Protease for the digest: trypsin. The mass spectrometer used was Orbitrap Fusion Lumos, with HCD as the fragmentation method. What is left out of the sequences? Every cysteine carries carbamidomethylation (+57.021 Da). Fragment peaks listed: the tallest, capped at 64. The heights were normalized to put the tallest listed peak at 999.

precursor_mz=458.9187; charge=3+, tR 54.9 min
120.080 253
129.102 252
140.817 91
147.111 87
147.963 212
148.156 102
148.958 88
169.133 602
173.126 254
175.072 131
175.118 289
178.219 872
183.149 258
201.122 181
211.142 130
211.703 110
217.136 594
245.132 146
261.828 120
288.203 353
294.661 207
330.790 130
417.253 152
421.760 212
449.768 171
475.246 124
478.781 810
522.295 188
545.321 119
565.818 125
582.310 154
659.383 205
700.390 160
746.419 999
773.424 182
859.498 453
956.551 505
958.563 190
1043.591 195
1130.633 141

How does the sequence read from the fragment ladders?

With a charge of 3+, the precursor at m/z 458.9187 amounts to 1373.734 Da as a neutral molecule.

Stepping through the y ions from the C-terminus, beginning from water plus a proton (19.018):
y1 175.118: +156.100 = R
y2 288.203: +113.085 = L/I
y? 659.383: +371.180 = a gap, left open
y? 746.419: +87.036 = S
y? 859.498: +113.079 = L/I
y? 956.551: +97.053 = P
y? 1043.591: +87.040 = S
y? 1130.633: +87.042 = S
Subtract the last y ion from the whole peptide (MH+): 244.11 = a gap that may be F + P, or L/I + M (this step gives no order)

Combined: [gap 244.11]SSPLS[gap 371.180]LR. These steps give only the mass of each gap. Each L may be isoleucine.

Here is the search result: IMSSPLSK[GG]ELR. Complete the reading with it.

244.11: IM, 244.125 by calculation
371.180: K[GG]E, 371.180 by calculation
The whole peptide comes to 1373.734 Da, against 1373.734 measured.

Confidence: very high, 99%
Assigned peaks: 175.118 y1; 288.203 y2; 659.383 y4; 746.419 y5; 859.498 y6; 956.551 y7; 478.781 y7^2+; 1043.591 y8; 522.295 y8^2+; 1130.633 y9; 565.818 y9^2+; 245.132 b2; 217.136 a2; 175.072 internal SS; 183.149 internal PL-CO; 201.122 internal LS; 211.142 internal PL